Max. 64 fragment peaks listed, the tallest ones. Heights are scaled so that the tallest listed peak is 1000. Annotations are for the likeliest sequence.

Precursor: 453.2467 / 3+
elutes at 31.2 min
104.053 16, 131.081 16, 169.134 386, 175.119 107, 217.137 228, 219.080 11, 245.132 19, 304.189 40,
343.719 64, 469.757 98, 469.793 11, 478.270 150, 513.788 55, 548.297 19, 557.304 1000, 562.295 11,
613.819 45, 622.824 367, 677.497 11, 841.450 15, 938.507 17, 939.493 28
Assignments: 175.119 y1 | 343.719 y5 2+ | 478.270 y8 2+ | 513.788 y9 2+ | 557.304 y10 2+ | 622.824 y11 2+ | 245.132 b2 | 841.450 y7-NH3 | 938.507 y8-NH3 | 469.757 y8-NH3 2+ | 548.297 y10-H2O 2+ | 613.819 y11-H2O 2+ | 217.137 a2 | 219.080 int MS | 104.053 imm. M
Possible sequences:
1. LMSAPGDRELLR (confident, 99%)
Error: -0.1 ppm
Organism: Synechocystis sp.
Observed mass: 1356.718 Da
Residues whose order the peaks leave open: P5-D7, R8-L11

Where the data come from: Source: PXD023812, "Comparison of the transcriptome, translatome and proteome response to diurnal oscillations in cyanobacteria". Sample source (organism): Synechocystis sp. PCC 6803 substr. GT-I. Sample details: strain: PCC 6803 substrain GT-I; material: cells; medium: BG-11; setting: turbidostat photobioreactor, artificial day-night light regime, 7% CO2. Digested with trypsin. How were the spectra acquired? On Q Exactive HF, using HCD.